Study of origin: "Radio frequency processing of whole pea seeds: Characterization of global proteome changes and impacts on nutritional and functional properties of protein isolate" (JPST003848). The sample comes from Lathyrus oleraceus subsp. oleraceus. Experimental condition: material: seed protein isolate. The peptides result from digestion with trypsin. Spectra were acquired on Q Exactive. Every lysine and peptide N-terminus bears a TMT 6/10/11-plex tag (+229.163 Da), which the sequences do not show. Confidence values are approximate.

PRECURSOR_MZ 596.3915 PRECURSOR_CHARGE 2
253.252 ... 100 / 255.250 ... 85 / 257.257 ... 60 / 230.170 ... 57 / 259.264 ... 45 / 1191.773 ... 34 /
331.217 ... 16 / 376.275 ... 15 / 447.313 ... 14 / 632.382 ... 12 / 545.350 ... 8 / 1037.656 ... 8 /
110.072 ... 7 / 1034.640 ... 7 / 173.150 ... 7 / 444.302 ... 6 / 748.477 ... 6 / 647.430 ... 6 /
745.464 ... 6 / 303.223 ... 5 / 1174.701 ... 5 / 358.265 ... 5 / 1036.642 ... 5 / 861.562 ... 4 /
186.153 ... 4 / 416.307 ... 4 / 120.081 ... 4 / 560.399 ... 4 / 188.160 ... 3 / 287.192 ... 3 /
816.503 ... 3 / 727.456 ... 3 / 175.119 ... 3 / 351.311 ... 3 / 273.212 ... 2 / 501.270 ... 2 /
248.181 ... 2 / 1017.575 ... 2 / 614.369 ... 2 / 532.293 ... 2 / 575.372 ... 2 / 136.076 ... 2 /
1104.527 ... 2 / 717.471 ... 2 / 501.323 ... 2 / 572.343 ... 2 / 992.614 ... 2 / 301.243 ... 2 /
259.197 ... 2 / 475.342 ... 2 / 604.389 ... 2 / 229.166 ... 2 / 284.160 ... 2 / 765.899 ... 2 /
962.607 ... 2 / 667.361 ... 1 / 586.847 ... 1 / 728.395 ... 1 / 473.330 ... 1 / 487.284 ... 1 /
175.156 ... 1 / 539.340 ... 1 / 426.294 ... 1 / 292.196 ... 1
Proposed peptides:
- TITSLAK [confident]
Elemental formula: C48[13C]8H100N10[15N]2O15 | Theoretical neutral mass: 1190.7640 Da | Precursor error: +3.7 ppm | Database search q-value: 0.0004 | Source protein: Eukaryotic translation initiation factor 3 subunit I (KIW84_011394, A0A9D5GUM0) | Location: 193-199 | Precursor neutral mass: 1190.768 Da | Residues whose order the peaks leave open: none
Fragment matches: y1 +K = 376.28 | y2 +A = 447.31 | y3 +L = 560.40 | y4 +S = 647.43 | y5 +T = 748.48 | y6 +I = 861.56 | b1 +T = 331.22 | b2 +I = 444.30 | b3 +T = 545.35 | b4 +S = 632.38 | b5 +L = 745.46 | b6 +A = 816.50 | y1-H2O = 358.27 | b2-H2O = 426.29 | b4-H2O = 614.37 | b5-H2O = 727.46 | a1 = 303.22 | a2 = 416.31 | a4 = 604.39 | a5 = 717.47 | precursor = 1191.77 | intact tag = 230.17